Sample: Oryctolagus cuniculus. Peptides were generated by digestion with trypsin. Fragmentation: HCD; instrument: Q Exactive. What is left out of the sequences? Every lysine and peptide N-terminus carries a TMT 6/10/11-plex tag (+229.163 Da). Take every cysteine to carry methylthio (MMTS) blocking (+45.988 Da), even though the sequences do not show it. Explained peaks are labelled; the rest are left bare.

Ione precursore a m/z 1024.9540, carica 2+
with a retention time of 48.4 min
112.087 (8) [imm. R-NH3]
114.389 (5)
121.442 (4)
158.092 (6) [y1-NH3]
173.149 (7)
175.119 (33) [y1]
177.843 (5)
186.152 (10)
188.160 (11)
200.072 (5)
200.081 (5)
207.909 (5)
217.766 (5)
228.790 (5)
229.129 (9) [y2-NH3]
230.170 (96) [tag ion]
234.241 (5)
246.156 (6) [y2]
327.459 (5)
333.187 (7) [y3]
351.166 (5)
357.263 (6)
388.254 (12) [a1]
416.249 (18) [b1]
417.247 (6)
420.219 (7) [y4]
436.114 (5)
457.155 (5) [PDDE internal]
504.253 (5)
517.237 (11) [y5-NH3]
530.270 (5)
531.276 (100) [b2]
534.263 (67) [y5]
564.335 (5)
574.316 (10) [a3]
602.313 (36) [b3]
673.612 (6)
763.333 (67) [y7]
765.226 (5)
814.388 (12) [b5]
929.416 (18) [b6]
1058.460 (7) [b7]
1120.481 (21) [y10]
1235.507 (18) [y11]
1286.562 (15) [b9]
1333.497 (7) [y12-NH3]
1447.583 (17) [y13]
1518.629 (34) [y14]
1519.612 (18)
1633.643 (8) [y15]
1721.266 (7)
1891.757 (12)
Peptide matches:
1) WDAPDDELDNDNSSAR | almost certain, 99%
Modified residues: only the fixed ones
Chemical formula: C81[13C]4H126N23[15N]O35
Error: +0.6 ppm
Matched intensity: 80%
Cleavages seen: 12 of 15
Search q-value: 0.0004
Source protein: Spectrin beta chain (SPTB, G1SD01)
Residues the ladder does not order: P4-D5, L8-D9, N10-D11